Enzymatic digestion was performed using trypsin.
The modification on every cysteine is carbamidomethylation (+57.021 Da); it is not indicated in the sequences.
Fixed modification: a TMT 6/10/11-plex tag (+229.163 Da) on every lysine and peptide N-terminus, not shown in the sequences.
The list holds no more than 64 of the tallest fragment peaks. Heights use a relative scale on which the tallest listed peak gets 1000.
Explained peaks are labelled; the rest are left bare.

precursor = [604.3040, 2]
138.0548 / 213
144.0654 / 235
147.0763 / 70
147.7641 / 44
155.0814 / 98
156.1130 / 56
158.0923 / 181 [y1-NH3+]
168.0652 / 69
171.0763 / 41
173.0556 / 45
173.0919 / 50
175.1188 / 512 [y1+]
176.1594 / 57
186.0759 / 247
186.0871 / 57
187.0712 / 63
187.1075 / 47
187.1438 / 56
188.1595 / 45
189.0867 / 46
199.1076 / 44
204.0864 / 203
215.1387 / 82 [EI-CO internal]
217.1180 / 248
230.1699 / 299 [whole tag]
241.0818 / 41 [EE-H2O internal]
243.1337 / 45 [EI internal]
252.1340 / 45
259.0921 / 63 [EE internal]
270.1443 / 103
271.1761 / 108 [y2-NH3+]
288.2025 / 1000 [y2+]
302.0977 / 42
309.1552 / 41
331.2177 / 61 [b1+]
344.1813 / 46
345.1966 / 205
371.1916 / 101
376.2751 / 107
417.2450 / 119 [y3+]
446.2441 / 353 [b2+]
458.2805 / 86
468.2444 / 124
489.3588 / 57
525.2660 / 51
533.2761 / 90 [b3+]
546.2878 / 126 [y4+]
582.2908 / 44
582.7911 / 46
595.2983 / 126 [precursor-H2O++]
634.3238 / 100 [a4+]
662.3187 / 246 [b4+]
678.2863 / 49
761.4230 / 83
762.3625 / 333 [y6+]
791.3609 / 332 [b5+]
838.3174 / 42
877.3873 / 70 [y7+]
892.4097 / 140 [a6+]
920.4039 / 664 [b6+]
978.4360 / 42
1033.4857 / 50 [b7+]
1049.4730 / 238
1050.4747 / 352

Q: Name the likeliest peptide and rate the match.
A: TDSEEEIR
P(correct): 99%

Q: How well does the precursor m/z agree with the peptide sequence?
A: The calculated m/z equals 604.3038; accordingly, the error equals +0.3 ppm.

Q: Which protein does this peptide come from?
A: Calmodulin-1 (CALM1, P0DP23), residues 80 to 87.